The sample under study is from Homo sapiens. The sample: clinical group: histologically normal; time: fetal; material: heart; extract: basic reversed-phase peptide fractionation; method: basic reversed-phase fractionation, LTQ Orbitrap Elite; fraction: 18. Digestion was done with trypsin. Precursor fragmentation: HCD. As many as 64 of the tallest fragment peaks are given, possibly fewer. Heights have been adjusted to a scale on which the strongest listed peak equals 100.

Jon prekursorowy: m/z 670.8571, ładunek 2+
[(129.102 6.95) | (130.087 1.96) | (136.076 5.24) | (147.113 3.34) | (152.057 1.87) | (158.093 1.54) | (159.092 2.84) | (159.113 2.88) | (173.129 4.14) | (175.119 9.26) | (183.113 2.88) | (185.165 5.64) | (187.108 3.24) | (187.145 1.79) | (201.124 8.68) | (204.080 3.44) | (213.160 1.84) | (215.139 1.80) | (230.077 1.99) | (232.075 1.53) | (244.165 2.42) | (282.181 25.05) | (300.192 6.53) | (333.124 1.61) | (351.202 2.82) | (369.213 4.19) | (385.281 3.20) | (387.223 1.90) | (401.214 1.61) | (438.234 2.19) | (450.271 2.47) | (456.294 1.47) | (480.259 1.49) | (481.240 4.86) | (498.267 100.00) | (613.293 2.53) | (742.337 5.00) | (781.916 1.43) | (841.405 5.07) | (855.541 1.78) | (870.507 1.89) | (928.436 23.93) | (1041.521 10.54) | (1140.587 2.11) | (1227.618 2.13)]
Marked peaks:
y1 175.119
y3 401.214
y4 498.267
y5 613.293
y6 742.337
y7 841.405
y8 928.436
y9 1041.521
y10 1140.587
y11 1227.618
b2 201.124
b3 300.192
y1-NH3 158.093
y4-H2O 480.259
y4-NH3 481.240
b2-H2O 183.113
b3-H2O 282.181
a2 173.129
SV-CO internal 159.113
VI-CO internal 185.165
SV internal 187.108
VI internal 213.160
SVIS internal 387.223
Ranking:
* LSVISVEDPPQ(deam)R	0.99
Mods: deamidation on Q11 | Elemental formula: C58H97N15O21 | Calculated monoisotopic mass: 1339.6983 Da | Error: +1.0 ppm | Protein match: Electron transfer flavoprotein subunit beta (ETFB, P38117) | Position in protein: 222-233 | Protein's organism: Homo sapiens | Order taken from the database: P10-Q11